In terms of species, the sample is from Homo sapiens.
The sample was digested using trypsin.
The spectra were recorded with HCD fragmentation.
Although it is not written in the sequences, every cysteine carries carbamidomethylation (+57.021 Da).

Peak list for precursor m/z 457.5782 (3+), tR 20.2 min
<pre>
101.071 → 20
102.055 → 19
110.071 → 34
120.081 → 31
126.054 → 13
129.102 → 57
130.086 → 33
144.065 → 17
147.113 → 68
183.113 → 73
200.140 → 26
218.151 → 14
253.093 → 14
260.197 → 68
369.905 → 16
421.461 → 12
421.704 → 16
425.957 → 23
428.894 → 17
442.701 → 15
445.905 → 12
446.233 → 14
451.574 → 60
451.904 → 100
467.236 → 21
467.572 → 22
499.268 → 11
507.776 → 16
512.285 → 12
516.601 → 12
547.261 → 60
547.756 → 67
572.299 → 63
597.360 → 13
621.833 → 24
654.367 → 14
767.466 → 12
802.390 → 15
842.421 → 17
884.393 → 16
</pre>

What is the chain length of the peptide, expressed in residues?
Length: 11 residues.

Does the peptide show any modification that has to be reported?
No.

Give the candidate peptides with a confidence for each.
QVEQRAFHDLK, confident

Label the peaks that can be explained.
147.113 is y1; 260.197 is y2; 512.285 is y4; 507.776 is y8^2+; 572.299 is y9^2+; 621.833 is y10^2+; 129.102 is y1-18; 130.086 is y1-17; 499.268 is y8-17^2+; 842.421 is b7-17; 547.261 is b9-18^2+; 547.756 is b9-17^2+; 101.071 is a1; 200.140 is a2; 451.574 is precursor-18^3+; 451.904 is precursor-17^3+; 253.093 is internal HD; 102.055 is E immonium; 110.071 is H immonium; 120.081 is F immonium

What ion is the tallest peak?
Ion precursor-17^3+ is the peak at m/z 451.904: the whole peptide after loss of ammonia.

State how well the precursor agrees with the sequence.
The calculated m/z equals 457.5774; accordingly, the error equals +1.8 ppm.

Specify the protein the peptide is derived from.
Integrin beta-4 (ITGB4, P16144), residues 905 to 915.